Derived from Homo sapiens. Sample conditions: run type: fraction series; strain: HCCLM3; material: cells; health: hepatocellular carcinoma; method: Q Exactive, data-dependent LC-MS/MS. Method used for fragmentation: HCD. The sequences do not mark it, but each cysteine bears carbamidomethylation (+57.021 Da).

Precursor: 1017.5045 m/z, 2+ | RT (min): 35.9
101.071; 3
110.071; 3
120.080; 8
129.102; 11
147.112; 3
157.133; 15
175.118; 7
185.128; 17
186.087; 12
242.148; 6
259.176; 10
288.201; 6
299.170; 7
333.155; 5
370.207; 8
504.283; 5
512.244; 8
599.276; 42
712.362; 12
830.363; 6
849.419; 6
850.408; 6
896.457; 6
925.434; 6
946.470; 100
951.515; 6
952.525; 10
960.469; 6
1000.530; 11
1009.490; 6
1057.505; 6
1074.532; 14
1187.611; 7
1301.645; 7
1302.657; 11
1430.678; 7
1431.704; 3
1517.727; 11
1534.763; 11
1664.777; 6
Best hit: ALGQFSENLQPHISSYSR - almost certain
Mods: none | Chemical formula: C89H136N26O29 | Precursor mass error: -1.1 ppm | Intensity explained: 76% | Bonds covered: 13 of 17 | From protein: Importin-4 (IPO4, Q8TEX9) | Residues: 417-434 | Organism: Homo sapiens | Observed mass: 2032.994 Da | Residues the ladder does not order: A1-L2, S6-E7, S15-S17
Assigned peaks:
* 175.12 = y1 +R
* 512.24 = y4 +SYS
* 599.28 = y5 +S
* 712.36 = y6 +I
* 849.42 = y7 +H
* 946.47 = y8 +P
* 1074.53 = y9 +Q
* 1187.61 = y10 +L
* 1301.65 = y11 +N
* 1517.73 = y13 +SE
* 925.43 = y16²⁺ +GQF
* 185.13 = b2 +AL
* 242.15 = b3 +G
* 370.21 = b4 +Q
* 960.47 = b9
* 1057.51 = y9-NH3
* 830.36 = b8-NH3
* 157.13 = a2
* 186.09 = internal-GQ
* 299.17 = internal-LGQ
* 333.16 = internal-GQF
* 101.07 = imm. Q
* 110.07 = imm. H
* 120.08 = imm. F
* 1302.66 = y11 iso1